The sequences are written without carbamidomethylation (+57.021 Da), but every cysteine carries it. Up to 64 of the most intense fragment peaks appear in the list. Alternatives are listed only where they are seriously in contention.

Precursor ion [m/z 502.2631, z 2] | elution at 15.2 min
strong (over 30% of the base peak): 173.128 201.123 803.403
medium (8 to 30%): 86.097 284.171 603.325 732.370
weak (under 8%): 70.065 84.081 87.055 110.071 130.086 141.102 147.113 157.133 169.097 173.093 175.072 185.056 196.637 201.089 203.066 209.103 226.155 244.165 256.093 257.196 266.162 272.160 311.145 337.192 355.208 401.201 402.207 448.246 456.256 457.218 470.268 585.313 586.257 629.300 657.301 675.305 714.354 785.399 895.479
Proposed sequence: SLAEFTAHK
Match confidence: 99%
Could also be: none
Theoretical neutral mass: 1002.5134 Da
Matched intensity: 83%
Backbone bonds with an ion: 7 of 8
From protein: Coatomer subunit beta (SMACR_07343, A0A8S8ZH61)
Taxon: Sordaria macrospora
Observed mass: 1002.512 Da
Order taken from the database: S1-L2
Peak assignments: [(147.113, "y1"), (284.171, "y2"), (355.208, "y3"), (456.256, "y4"), (603.325, "y5"), (732.370, "y6"), (803.403, "y7"), (402.207, "y7 2+"), (201.123, "b2"), (272.160, "b3"), (401.201, "b4"), (130.086, "y1-NH3"), (266.162, "y2-H2O"), (585.313, "y5-H2O"), (714.354, "y6-H2O"), (785.399, "y7-H2O"), (173.128, "a2"), (244.165, "a3"), (173.093, "int. TA"), (201.089, "int. AE"), (209.103, "int. AH"), (457.218, "int. FTAH"), (84.081, "imm K-NH3"), (86.097, "imm L/I"), (110.071, "imm H")]

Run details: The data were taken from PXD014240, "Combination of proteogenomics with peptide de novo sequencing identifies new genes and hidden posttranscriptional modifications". The sample comes from Sordaria macrospora. Experimental condition: strain: R19027 (wild type); genotype: wild type; genome: PRJNA391581; material: mycelium; time: 7 days; medium: BMM liquid medium; method: trypsin digestion, pH 8. The proteins were cleaved with trypsin.